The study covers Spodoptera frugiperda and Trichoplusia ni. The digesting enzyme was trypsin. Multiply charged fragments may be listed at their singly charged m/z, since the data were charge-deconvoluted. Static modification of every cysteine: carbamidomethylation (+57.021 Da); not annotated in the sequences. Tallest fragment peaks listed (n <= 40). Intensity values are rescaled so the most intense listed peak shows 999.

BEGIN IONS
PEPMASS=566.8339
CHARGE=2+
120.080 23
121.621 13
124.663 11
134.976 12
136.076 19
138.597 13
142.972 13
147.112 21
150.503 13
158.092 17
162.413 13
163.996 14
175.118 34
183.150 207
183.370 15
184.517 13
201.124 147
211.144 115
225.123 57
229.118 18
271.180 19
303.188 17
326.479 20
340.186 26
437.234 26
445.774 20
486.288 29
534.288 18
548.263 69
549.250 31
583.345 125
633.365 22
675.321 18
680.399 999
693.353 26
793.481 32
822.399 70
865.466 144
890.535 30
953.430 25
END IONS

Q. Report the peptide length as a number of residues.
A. The peptide has 10 residues.

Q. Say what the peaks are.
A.
147.112 y_1
486.288 y_4
583.345 y_5
680.399 y_6
793.481 y_7
890.535 y_8
445.774 y_8++
340.186 b_3
225.123 b_2-H2O
183.150 int. LP-CO
211.144 int. LP
534.288 int. PPPLE

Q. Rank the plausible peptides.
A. {"[+42.0106]-SLPLPPPLEK": "confident, 99%"}

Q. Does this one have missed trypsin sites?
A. Zero.

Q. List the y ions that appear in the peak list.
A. y1, y4, y5, y6, y7 and y8.

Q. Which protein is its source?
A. Transcriptional repressor CTCFL-like (LOC113503682, A0A7E5WLA4, Trichoplusia ni), residues 2 to 11.